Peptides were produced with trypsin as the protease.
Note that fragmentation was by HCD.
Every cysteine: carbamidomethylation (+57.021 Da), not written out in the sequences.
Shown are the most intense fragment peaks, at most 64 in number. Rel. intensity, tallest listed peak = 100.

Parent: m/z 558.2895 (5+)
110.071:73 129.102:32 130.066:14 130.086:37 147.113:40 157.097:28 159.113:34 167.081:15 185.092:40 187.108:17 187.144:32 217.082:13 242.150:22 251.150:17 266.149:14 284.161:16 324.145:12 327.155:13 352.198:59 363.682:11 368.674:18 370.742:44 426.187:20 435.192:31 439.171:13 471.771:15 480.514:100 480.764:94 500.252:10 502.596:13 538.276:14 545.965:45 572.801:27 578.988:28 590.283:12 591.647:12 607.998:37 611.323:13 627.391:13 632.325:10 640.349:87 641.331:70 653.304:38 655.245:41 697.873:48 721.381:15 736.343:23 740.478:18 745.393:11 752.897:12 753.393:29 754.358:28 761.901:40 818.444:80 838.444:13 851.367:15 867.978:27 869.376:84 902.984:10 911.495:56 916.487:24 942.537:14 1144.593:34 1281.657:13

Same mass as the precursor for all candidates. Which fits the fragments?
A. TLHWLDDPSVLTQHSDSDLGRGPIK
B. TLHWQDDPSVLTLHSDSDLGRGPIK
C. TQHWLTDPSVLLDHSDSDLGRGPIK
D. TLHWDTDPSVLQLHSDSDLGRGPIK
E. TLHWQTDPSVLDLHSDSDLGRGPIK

The answer is D, TLHWDTDPSVLQLHSDSDLGRGPIK. Looking at matched b and y ions, we get 12 for A, 14 for B, 10 for C, 26 for D and 13 for E.

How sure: 0.90
Annotated peaks:
- immonium H, 110.071
- y1-H2O, 129.102
- y1-NH3, 130.086
- y1, 147.113
- int(PS-CO), 157.097
- int(SV-CO), 159.113
- int(PS-H2O), 167.081
- int(PS), 185.092
- int(SV), 187.108
- a2, 187.144
- int(DT), 217.082
- int(LQ), 242.150
- int(LH), 251.150
- int(PSV-H2O), 266.149
- int(PSV), 284.161
- int(HW), 324.145
- b5(2+), 327.155
- b3, 352.198
- b6-H2O(2+), 368.674
- y7(2+), 370.742
- b7-H2O(2+), 426.187
- b7(2+), 435.192
- int(HWD), 439.171
- y9(2+), 471.771
- b4, 538.276
- y15(3+), 545.965
- y11(2+), 572.801
- y16(3+), 578.988
- y17(3+), 607.998
- y6, 627.391
- y12-H2O(2+), 632.325
- y18(3+), 640.349
- y12(2+), 641.331
- b5, 653.304
- y13(2+), 697.873
- b6-H2O, 736.343
- y7, 740.478
- y14-H2O(2+), 752.897
- y14-NH3(2+), 753.393
- b6, 754.358
- y14(2+), 761.901
- y15(2+), 818.444
- b7-H2O, 851.367
- y16(2+), 867.978
- b7, 869.376
- y17-NH3(2+), 902.984
- y17(2+), 911.495
- y9, 942.537
- y11, 1144.593
- y12, 1281.657